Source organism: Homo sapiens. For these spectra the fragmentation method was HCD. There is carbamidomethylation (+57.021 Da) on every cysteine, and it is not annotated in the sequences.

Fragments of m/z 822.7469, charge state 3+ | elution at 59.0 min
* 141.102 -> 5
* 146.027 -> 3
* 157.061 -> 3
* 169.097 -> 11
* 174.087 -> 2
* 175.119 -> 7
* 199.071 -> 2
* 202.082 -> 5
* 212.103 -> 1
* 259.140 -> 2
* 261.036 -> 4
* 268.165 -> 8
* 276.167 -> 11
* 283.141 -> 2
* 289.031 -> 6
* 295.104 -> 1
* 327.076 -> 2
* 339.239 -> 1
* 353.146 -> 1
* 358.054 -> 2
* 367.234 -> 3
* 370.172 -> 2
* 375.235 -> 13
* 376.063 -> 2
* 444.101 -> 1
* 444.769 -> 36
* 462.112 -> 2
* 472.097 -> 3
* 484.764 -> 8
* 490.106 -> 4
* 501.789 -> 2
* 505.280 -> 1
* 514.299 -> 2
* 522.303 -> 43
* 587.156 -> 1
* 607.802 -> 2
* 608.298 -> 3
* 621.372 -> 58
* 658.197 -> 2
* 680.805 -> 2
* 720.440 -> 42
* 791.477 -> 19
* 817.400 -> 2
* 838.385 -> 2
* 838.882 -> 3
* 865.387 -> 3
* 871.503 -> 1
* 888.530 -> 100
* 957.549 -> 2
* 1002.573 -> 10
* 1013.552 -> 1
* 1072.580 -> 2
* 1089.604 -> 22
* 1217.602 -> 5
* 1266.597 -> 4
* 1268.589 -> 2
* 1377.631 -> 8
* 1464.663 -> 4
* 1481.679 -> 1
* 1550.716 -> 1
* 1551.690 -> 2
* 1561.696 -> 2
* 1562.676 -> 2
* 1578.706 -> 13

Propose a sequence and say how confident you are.
IKEYFYTSGKCSNPAVVFVTR - good, 90%

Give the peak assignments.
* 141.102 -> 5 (int PA-CO)
* 146.027 -> 3 (none)
* 157.061 -> 3 (none)
* 169.097 -> 11 (int PA)
* 174.087 -> 2 (int SN-CO)
* 175.119 -> 7 (y1)
* 199.071 -> 2 (none)
* 202.082 -> 5 (int SN)
* 212.103 -> 1 (int NP)
* 259.140 -> 2 (y2-NH3)
* 261.036 -> 4 (none)
* 268.165 -> 8 (int PAV)
* 276.167 -> 11 (y2)
* 283.141 -> 2 (int NPA)
* 289.031 -> 6 (none)
* 295.104 -> 1 (none)
* 327.076 -> 2 (none)
* 339.239 -> 1 (none)
* 353.146 -> 1 (none)
* 358.054 -> 2 (none)
* 367.234 -> 3 (int PAVV)
* 370.172 -> 2 (int SNPA)
* 375.235 -> 13 (y3)
* 376.063 -> 2 (none)
* 444.101 -> 1 (none)
* 444.769 -> 36 (y8(2+))
* 462.112 -> 2 (none)
* 472.097 -> 3 (none)
* 484.764 -> 8 (none)
* 490.106 -> 4 (none)
* 501.789 -> 2 (y9(2+))
* 505.280 -> 1 (y4-NH3)
* 514.299 -> 2 (int PAVVF)
* 522.303 -> 43 (y4)
* 587.156 -> 1 (none)
* 607.802 -> 2 (none)
* 608.298 -> 3 (none)
* 621.372 -> 58 (y5)
* 658.197 -> 2 (none)
* 680.805 -> 2 (none)
* 720.440 -> 42 (y6)
* 791.477 -> 19 (y7)
* 817.400 -> 2 (none)
* 838.385 -> 2 (b14(2+))
* 838.882 -> 3 (b14(2+)+i)
* 865.387 -> 3 (none)
* 871.503 -> 1 (y8-NH3)
* 888.530 -> 100 (y8)
* 957.549 -> 2 (none)
* 1002.573 -> 10 (y9)
* 1013.552 -> 1 (none)
* 1072.580 -> 2 (y10-NH3)
* 1089.604 -> 22 (y10)
* 1217.602 -> 5 (none)
* 1266.597 -> 4 (none)
* 1268.589 -> 2 (none)
* 1377.631 -> 8 (none)
* 1464.663 -> 4 (none)
* 1481.679 -> 1 (none)
* 1550.716 -> 1 (none)
* 1551.690 -> 2 (none)
* 1561.696 -> 2 (b13-NH3)
* 1562.676 -> 2 (none)
* 1578.706 -> 13 (none)

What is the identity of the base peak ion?
The peak at m/z 888.530 is the ion y8, which here means the last 8 residues (PAVVFVTR), charge 1+.

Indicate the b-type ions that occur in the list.
b14.

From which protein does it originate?
C-C motif chemokine 5 (CCL5, P13501), residues 47 to 67.

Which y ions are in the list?
y1, y2, y3, y4, y5, y6, y7, y8, y9 and y10.